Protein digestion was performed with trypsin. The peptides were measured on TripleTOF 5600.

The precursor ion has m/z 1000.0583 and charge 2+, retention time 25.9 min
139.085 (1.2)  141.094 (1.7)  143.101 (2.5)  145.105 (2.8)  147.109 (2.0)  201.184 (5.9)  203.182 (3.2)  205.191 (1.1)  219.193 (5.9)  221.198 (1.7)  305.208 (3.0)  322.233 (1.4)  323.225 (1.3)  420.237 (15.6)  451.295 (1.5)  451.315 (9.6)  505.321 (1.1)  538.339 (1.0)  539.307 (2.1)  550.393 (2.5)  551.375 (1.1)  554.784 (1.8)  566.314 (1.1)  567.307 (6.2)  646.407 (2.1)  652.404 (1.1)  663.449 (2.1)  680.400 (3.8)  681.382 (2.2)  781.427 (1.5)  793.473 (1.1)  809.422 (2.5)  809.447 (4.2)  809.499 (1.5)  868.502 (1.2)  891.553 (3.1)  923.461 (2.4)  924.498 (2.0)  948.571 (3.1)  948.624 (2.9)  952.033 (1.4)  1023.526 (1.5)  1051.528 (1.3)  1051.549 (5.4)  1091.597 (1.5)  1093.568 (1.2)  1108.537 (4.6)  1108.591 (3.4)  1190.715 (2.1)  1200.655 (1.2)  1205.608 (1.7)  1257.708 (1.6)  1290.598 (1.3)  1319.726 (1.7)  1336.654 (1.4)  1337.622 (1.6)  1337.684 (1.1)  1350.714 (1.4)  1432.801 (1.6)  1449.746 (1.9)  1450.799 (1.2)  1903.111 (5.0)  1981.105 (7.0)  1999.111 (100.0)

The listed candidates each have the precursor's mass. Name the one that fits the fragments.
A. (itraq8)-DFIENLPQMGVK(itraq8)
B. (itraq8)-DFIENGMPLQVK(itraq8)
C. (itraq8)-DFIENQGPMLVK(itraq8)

C - (itraq8)-DFIENQGPMLVK(itraq8).

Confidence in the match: 0.99
Explained peaks:
b1 420.237
y1 451.315
a2 539.307
y2 550.393
b2 567.307
a3 652.404
b3 680.400
y11-H2O(2+) 781.427
b4 809.447
y5 891.553
b5 923.461
y6 948.571
b6 1051.528
b7 1108.537
b8 1205.608
y9 1319.726
b9 1336.654
y10 1432.801
b10 1449.746
prec 1999.111